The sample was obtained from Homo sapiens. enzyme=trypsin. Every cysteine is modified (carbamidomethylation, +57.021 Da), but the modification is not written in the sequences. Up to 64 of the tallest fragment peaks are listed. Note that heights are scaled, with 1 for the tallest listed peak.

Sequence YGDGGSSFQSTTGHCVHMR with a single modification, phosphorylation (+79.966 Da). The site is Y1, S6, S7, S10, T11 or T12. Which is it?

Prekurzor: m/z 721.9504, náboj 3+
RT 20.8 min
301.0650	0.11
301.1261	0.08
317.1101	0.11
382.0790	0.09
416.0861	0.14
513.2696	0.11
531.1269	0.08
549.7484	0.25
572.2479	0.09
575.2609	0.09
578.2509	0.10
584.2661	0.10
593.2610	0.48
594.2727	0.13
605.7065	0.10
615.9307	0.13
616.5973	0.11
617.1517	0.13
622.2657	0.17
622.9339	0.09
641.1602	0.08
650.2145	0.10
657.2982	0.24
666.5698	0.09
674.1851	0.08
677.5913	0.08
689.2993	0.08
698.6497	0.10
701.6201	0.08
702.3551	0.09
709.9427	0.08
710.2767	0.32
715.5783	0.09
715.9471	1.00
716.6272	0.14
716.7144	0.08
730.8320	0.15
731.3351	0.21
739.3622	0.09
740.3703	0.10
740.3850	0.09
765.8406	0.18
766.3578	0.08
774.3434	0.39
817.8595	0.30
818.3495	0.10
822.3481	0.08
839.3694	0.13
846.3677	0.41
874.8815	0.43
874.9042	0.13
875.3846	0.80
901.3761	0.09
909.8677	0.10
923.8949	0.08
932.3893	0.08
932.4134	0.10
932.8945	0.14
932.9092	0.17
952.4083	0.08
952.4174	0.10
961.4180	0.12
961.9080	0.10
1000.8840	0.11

When tested against y14++ at 817.8595, y15++ at 846.3677 and y16++ at 874.8815, the placement at Y1 holds and the placement at S6 does not. Ion(s) y13++ at 774.3434, y15++ at 846.3677 and y16++ at 874.8815: match for Y1, no match for S7. A fit to y10++ at 593.2610, y15++ at 846.3677 and y16++ at 874.8815 is obtained with Y1 and not with S10. With the modification at Y1, the peptide reads Y(ph)GDGGSSFQSTTGHCVHMR.

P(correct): 99%
Fragment matches: [(317.1101, "int. DGGS"), (416.0861, "b3"), (549.7484, "y9++"), (584.2661, "y10-H2O++"), (593.2610, "y10++"), (617.1517, "b6"), (657.2982, "y11++"), (689.2993, "prec-H3PO4+++"), (715.9471, "prec-H2O+++"), (730.8320, "y12++"), (731.3351, "y12++ 13C"), (765.8406, "y13-NH3++"), (774.3434, "y13++"), (817.8595, "y14++"), (822.3481, "y6-NH3"), (839.3694, "y6"), (846.3677, "y15++"), (874.8815, "y16++"), (875.3846, "y16++ 13C"), (923.8949, "y17-NH3++"), (932.3893, "y17++"), (932.8945, "y17++ 13C"), (952.4083, "y18-NH3++")]